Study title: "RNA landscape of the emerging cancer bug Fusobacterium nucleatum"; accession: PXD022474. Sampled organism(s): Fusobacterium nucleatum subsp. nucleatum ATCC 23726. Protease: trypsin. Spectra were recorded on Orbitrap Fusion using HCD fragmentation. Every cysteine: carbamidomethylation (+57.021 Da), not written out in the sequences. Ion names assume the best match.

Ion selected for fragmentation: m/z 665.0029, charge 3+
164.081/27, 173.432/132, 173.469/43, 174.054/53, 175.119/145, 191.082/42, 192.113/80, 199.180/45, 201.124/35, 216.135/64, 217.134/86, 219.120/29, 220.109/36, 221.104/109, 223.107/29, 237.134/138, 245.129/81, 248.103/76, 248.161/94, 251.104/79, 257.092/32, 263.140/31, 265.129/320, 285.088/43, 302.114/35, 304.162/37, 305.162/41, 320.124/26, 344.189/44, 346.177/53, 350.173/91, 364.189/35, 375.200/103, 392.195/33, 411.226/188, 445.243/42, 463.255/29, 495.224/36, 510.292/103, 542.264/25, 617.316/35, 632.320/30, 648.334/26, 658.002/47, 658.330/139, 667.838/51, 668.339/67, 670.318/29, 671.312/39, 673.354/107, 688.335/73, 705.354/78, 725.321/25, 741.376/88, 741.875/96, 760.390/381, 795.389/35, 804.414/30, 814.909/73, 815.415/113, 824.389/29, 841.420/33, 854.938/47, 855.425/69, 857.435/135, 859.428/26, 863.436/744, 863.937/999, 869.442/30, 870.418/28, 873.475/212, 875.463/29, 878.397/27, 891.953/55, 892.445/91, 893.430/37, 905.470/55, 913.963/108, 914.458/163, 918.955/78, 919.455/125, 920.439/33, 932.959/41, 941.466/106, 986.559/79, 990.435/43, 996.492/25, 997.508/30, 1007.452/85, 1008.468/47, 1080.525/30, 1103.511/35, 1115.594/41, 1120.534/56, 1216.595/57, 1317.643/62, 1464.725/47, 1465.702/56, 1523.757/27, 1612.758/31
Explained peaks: b2 at 216.14; y2 at 248.16; b3 at 344.19; int(ISY-H2O) at 346.18; int(SYV) at 350.17; int(ISY) at 364.19; y3 at 411.23; b4 at 445.24; int(ISYV) at 463.26; b8-H2O++ at 495.22; y4 at 510.29; b5-NH3 at 542.26; b10++ at 617.32; b6-H2O at 670.32; b6-NH3 at 671.31; y5 at 673.35; b6 at 688.34; y6 at 760.39; y7 at 873.48; b7 at 878.40; y8 at 986.56; b8-NH3 at 990.44; b8 at 1007.45; b9-NH3 at 1103.51; y9 at 1115.59; b9 at 1120.53; b10-NH3 at 1216.60; b12-H2O at 1465.70
Best hit: SKQTNEW[Trp->Kynurenin]ELISYVYTK 0.90
Molecular formula: C90H137N21O30
Calculated monoisotopic mass: 1991.9840 Da
Matched intensity: 26%
Bonds covered: 12 of 15
Protein: SH3b domain-containing protein (HMPREF0397_0745, D5RC10)
Residues: 265-280
Organism: Fusobacterium nucleatum
Neutral mass: 1991.987 Da